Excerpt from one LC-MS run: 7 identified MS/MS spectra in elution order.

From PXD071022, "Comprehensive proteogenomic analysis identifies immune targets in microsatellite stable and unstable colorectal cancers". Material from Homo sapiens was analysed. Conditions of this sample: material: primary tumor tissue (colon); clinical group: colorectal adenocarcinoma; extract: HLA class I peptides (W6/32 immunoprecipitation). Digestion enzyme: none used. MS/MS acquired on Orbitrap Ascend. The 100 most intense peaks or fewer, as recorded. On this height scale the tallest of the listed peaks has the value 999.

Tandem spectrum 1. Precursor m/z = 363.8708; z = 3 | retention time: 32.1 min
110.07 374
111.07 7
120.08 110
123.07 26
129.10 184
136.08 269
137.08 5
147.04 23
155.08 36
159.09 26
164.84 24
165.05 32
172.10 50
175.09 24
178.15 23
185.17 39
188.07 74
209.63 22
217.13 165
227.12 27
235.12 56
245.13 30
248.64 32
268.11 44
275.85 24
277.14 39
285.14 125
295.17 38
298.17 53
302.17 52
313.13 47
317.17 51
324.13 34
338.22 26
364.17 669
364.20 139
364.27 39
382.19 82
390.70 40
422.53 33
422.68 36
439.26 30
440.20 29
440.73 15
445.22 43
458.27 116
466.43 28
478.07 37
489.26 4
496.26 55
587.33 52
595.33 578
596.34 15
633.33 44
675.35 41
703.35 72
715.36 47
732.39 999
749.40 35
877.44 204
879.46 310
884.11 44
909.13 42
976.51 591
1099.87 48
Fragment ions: imm H at 110.07, imm H 13C at 111.07, imm F at 120.08, int. PF-CO at 217.13, int. PF at 245.13, int. FH at 285.14, y5++ at 298.17, y3 at 302.17, int. PFH at 382.19, y4 at 458.27, y5 at 595.33, y5 13C at 596.34, int. PFHHR at 675.35, y6-NH3 at 715.36, y6 at 732.39, y7 at 879.46, y8 at 976.51
Proposed peptides:
  IPFHHRPSV, very high
Intensity explained: 55%; Bonds covered: 6 of 8

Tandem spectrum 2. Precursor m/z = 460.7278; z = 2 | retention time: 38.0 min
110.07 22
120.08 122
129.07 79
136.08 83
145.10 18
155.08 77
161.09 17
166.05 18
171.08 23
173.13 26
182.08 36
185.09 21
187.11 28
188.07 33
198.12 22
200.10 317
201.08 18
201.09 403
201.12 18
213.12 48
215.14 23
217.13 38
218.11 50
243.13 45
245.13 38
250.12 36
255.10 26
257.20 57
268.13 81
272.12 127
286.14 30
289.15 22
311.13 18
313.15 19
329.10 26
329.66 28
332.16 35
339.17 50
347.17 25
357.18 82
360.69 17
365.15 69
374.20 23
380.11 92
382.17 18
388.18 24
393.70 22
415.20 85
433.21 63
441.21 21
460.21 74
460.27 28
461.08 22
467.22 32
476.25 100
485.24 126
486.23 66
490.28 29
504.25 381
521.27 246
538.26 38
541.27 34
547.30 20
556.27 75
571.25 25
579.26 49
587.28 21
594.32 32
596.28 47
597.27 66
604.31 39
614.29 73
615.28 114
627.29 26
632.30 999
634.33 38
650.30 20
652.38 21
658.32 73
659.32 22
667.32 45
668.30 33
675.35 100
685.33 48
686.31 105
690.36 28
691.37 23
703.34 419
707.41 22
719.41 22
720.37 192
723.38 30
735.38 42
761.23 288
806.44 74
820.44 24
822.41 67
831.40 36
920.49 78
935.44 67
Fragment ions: imm F at 120.08, int. PS at 185.09, y2-H2O at 200.10, y2-NH3 at 201.09, a2 at 217.13, y2 at 218.11, b2 at 245.13, int. PST-H2O at 268.13, y3-NH3 at 272.12, int. PST at 286.14, y3 at 289.15, b3 at 332.16, int. PSTA at 357.18, int. STAQ at 388.18, b4-H2O at 415.20, b4 at 433.21, a5 at 476.25, int. PSTAQ at 485.24, b5 at 504.25, int. PSTAQA at 556.27, a6 at 604.31, b6-H2O at 614.29, b6-NH3 at 615.28, b6 at 632.30, y7-H2O at 658.32, y7-H2O 13C at 659.32, a7 at 675.35, b7-H2O at 685.33, b7-NH3 at 686.31, b7 at 703.34, b8 at 831.40
Proposed peptides:
  FPSTAQAQA, very high
Intensity explained: 57%; Bonds covered: 7 of 8

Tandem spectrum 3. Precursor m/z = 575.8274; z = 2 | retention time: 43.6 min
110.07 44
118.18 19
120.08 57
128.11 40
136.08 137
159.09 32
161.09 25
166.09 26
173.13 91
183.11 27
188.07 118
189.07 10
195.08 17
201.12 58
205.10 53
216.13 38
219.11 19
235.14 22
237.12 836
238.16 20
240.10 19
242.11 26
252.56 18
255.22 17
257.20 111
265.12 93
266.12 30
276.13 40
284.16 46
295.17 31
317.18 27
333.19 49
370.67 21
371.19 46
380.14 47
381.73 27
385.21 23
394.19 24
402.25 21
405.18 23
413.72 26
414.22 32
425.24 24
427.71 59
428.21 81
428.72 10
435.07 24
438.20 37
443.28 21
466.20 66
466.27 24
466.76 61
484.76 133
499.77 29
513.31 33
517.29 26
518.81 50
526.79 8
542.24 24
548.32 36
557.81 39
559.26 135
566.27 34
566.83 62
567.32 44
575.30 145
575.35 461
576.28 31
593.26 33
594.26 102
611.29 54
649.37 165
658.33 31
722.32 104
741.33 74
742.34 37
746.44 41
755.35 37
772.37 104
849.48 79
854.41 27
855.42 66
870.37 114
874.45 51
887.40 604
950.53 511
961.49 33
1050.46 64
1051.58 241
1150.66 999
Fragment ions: imm W at 159.09, a2 at 173.13, b2-H2O at 183.11, b2 at 201.12, y1 at 205.10, b3-H2O at 284.16, int. TSK at 317.18, y2 at 333.19, b4-H2O at 371.19, y6++ at 381.73, y7++ at 425.24, y3-H2O at 443.28, y8-H2O++ at 466.76, y9-H2O++ at 517.29, y4 at 548.32, parent-H2O++ at 566.83, parent-NH3++ at 567.32, y5 at 649.37, y7 at 849.48, y8 at 950.53, y9 at 1051.58
Proposed peptides:
  VTTSITSKKW, very high
Intensity explained: 22%; Bonds covered: 8 of 9
Probable second peptide in the scan: TYDNVHQQF (2+), giving y1 at 166.09, b2 at 265.12, b3 at 380.14, y4 at 559.26, b5 at 593.26, y5 at 658.33, y6 at 772.37, y7 at 887.40, y8 at 1050.46

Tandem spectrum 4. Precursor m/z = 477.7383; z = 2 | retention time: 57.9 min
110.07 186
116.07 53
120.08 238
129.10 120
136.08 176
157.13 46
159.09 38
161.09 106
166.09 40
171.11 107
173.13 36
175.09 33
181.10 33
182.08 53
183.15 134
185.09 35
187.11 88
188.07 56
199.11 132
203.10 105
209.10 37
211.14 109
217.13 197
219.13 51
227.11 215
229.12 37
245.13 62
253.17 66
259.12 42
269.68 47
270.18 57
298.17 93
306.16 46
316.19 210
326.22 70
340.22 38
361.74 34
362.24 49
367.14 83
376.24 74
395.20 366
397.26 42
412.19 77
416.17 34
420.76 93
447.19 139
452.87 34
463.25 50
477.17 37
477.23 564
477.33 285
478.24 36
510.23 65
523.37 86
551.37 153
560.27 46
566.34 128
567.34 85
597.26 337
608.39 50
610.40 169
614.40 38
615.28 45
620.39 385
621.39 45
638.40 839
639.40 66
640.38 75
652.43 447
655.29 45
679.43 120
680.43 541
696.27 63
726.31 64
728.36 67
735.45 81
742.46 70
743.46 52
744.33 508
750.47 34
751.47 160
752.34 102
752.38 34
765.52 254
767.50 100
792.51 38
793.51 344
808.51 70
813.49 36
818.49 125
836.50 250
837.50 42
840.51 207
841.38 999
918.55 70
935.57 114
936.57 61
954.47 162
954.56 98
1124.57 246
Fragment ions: imm H at 110.07, imm F at 120.08, a2 at 183.15, y2-H2O at 209.10, b2 at 211.14, y2 at 227.11, int. PAH at 306.16, y4 at 395.20, y8-H2O++ at 412.19, int. PFSD at 447.19, y5 at 510.23, b5 at 560.27, y6 at 597.26, int. PFSDPA at 615.28, b7 at 728.36, y7 at 744.33, y8 at 841.38, parent at 954.47
Proposed peptides:
  LPFSDPAHA, very high
Intensity explained: 28%; Bonds covered: 6 of 8

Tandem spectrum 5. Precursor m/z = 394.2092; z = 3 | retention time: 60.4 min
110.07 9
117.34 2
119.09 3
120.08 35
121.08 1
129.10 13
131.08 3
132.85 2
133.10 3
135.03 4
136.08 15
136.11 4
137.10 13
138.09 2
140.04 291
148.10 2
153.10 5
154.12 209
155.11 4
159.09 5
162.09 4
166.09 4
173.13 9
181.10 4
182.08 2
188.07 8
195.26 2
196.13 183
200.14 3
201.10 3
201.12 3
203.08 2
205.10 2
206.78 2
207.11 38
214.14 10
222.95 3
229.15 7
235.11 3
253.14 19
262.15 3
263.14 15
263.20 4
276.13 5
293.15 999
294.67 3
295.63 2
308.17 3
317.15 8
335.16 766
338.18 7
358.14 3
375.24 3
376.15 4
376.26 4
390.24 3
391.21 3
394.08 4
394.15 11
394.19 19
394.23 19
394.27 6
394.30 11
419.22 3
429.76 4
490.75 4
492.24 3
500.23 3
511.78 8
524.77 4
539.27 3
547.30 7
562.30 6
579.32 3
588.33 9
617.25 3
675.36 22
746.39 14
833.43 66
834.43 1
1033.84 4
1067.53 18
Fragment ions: imm H at 110.07, imm F at 120.08, imm F 13C at 121.08, imm Y at 136.08, a2 at 173.13, y1 at 182.08, b2 at 201.12, y4++ at 294.67, y5++ at 338.18, y8++ at 490.75, y4 at 588.33, y5 at 675.36, y6 at 746.39, y7 at 833.43, y7 13C at 834.43, y9 at 1067.53
Proposed peptides:
  ISFSASHRLY, high
Intensity explained: 7%; Bonds covered: 7 of 9

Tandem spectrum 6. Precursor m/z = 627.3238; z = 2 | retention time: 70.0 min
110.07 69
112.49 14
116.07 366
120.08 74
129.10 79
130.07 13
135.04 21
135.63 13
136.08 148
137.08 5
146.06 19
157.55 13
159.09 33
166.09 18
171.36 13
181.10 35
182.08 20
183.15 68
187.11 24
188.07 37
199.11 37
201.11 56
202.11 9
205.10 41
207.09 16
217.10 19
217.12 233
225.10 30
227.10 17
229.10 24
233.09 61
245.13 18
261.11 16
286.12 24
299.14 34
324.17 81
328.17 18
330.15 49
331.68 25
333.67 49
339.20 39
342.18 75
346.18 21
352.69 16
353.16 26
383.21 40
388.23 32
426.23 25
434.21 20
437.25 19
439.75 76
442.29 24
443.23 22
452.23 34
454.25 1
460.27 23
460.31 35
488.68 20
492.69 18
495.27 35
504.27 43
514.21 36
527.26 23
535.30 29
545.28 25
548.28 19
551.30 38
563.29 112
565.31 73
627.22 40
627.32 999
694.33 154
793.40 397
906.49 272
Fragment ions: imm H at 110.07, y1 at 116.07, y2-H2O at 199.11, a2 at 201.11, a2 13C at 202.11, int. MT-CO at 205.10, int. SH-H2O at 207.09, y2 at 217.12, int. SH at 225.10, b2 at 229.10, int. MT at 233.09, int. IM at 245.13, int. SHV at 324.17, int. IMT-H2O at 328.17, y3-H2O at 330.15, int. PIQ at 339.20, b3 at 342.18, int. IMT at 346.18, int. QSH at 353.16, int. PIQS at 426.23, int. SHVI at 437.25, y4-H2O at 443.23, b4-H2O at 452.23, y9-H2O++ at 504.27, int. PIQSH at 563.29, parent++ at 627.32, b6 at 694.33, b7 at 793.40, b8 at 906.49
Proposed peptides:
  MPIQSHVIMTP, very high
Intensity explained: 70%; Bonds covered: 7 of 10

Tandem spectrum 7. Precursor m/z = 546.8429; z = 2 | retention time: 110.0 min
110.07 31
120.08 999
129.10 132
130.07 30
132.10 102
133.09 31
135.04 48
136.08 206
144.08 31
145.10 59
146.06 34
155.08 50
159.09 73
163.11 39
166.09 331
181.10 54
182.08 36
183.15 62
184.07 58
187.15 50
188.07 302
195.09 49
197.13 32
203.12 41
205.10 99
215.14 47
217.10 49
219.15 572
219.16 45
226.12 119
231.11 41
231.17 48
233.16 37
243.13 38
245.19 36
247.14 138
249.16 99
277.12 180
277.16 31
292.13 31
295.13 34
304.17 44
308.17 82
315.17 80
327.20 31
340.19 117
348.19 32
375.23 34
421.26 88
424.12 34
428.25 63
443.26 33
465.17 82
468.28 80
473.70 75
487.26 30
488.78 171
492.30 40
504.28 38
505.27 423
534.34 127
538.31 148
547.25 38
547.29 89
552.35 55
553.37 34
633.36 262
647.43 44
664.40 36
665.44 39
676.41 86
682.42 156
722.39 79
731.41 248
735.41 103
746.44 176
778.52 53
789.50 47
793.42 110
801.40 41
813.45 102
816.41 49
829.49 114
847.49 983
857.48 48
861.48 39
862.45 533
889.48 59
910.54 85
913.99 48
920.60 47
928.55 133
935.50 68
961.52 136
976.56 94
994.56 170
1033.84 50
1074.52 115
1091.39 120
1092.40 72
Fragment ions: imm H at 110.07, y1 at 132.10, a2 at 145.10, b2-H2O at 155.08, b3-H2O at 226.12, y2 at 245.19, b4 at 315.17, b5 at 428.25, y5 at 552.35, y6 at 665.44, b8 at 735.41, y7 at 778.52, y9 at 920.60
Proposed peptides:
  ATAALLGHILL, high
Intensity explained: 8%; Bonds covered: 7 of 10
Probable second peptide in the scan: VFTLKPLEF (2+), giving y1 at 166.09, b2 at 247.14, y2 at 295.13, b3 at 348.19, y4 at 505.27, y5 at 633.36, y6 at 746.44, y7 at 847.49, b8 at 928.55, y8 at 994.56